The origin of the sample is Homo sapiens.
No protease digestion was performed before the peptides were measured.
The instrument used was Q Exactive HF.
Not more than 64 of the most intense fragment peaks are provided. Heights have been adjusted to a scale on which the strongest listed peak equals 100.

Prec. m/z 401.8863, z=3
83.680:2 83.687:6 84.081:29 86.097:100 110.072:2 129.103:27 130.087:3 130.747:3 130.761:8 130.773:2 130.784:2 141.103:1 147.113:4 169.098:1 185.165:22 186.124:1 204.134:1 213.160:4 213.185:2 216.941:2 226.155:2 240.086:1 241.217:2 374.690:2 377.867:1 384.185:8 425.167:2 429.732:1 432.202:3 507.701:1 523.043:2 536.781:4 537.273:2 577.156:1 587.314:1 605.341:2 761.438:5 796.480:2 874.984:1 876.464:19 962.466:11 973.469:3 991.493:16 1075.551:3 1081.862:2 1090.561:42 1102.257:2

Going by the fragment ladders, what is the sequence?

For the precursor at m/z 401.8863 in charge state 3+, the neutral mass is 1202.637 Da.

Take water plus a proton (19.018) as the start and read the y series from the C-terminus:
y1 147.113: +128.095 = K
y2 204.134: +57.021 = G
y? 605.341: +401.207 = an unassigned stretch
y? 761.438: +156.097 = R
y? 876.464: +115.026 = D
y? 991.493: +115.029 = D
y? 1090.561: +99.068 = V
Spacing between the final y ion and MH+: 113.08 = L/I

Reading, N- to C-terminus: LVDDR[401.207]GK (unresolved stretches are given as masses). Each L may be isoleucine.

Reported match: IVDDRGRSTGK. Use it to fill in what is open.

401.207 = GRST (calculated 401.202)
Calculated mass 1202.637 Da; observed 1202.637 Da.

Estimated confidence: confident
Ion assignments: 84.081 [imm(K-NH3)] | 86.097 [imm(L/I)] | 129.103 [y1-H2O] | 130.087 [y1-NH3] | 147.113 [y1] | 185.165 [a2] | 186.124 [y2-H2O] | 204.134 [y2] | 213.160 [b2] | 429.732 [y8-H2O²⁺] | 536.781 [y10-H2O²⁺] | 537.273 [y10-NH3²⁺] | 605.341 [y6] | 761.438 [y7] | 876.464 [y8] | 991.493 [y9] | 1090.561 [y10]